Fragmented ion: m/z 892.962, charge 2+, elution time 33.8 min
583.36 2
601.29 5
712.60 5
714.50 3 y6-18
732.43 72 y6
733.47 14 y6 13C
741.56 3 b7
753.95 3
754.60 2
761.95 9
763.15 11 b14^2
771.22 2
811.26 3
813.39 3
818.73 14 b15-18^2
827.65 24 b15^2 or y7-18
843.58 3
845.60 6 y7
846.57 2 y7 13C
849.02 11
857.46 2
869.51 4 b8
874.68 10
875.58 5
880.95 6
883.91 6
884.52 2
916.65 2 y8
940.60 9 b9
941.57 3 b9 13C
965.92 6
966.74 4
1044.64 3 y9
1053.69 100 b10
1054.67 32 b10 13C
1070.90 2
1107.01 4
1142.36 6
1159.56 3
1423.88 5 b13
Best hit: RIGEGLDQALPC[Carbamidomethyl]LTEL - 99%
Bonds covered: 6 of 15
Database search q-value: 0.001
Protein match: U2 small nuclear ribonucleoprotein A' (SNRPA1, P09661)
Protein positions: 78-93
Protein's organism: Homo sapiens

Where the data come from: The sample was obtained from Homo sapiens. Recorded for this sample: strain: Expi293F; material: purified protein from PI-PLC-released cell supernatant; genotype: transient expression of HA-NTNG2; extract: HA affinity purification, in-gel chymotrypsin digest. Cleavage enzyme: chymotrypsin. The instrument in this experiment was LTQ Orbitrap Velos. Fragment tolerance: 0.5 m/z.